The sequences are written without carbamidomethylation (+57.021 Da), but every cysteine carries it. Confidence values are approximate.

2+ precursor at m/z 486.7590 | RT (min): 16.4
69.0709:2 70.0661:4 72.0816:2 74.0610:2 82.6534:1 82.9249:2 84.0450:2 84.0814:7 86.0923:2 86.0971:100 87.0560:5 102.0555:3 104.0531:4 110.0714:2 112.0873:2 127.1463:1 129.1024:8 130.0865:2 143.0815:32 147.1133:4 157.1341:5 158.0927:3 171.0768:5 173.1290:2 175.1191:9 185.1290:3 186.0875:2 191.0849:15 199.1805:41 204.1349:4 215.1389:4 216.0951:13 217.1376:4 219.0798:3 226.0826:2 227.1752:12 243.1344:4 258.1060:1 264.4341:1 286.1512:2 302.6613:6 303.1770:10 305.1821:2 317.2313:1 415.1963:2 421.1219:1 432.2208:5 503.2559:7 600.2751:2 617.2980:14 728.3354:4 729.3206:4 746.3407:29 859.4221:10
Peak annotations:
| m/z | ion |
|---|---|
| 86.10 | immonium L/I |
| 199.18 | a2 |
| 746.34 | y7 |
| 617.30 | y6 |
| 227.18 | b2 |
| 303.18 | y3 |
| 859.42 | y8 |
| 175.12 | y1 |
| 503.26 | y5 |
| 432.22 | y4 |
| 87.06 | immonium N |
| 215.14 | int. LE-CO |
| 243.13 | int. LE |
| 728.34 | y7-H2O |
| 729.32 | y7-NH3 |
| 158.09 | y1-NH3 |
| 102.06 | immonium E |
| 286.15 | y3-NH3 |
| 112.09 | immonium R-NH3 |
| 415.20 | y4-NH3 |
| 186.09 | int. NA |
| 600.28 | y6-NH3 |
| 84.05 | immonium E-H2O |
| 258.11 | int. AEG |
Candidate peptides:
1) ILENAEGAR: near certain, 99%
Modified residues: none; Molecular formula: C40H69N13O15; Theoretical neutral mass: 971.5036 Da; Precursor mass error: -0.2 ppm; Intensity explained: 66%; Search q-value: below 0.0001; Source protein: Heat shock protein 70 (EmuJ_001065400, A0A068YL31); Protein positions: 54-62; Protein's organism: Echinococcus multilocularis; Neutral mass: 971.503 Da; Order taken from the database: G7-A8

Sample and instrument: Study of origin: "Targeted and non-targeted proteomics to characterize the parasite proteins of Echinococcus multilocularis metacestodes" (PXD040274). Species: Echinococcus multilocularis. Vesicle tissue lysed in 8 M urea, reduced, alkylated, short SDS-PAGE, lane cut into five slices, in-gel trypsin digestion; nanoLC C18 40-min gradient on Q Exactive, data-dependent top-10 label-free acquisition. Sample details: material: metacestode vesicle tissue; method: nanoLC C18, Q Exactive, data-dependent label-free. Digest: trypsin. Fragmentation technique: HCD.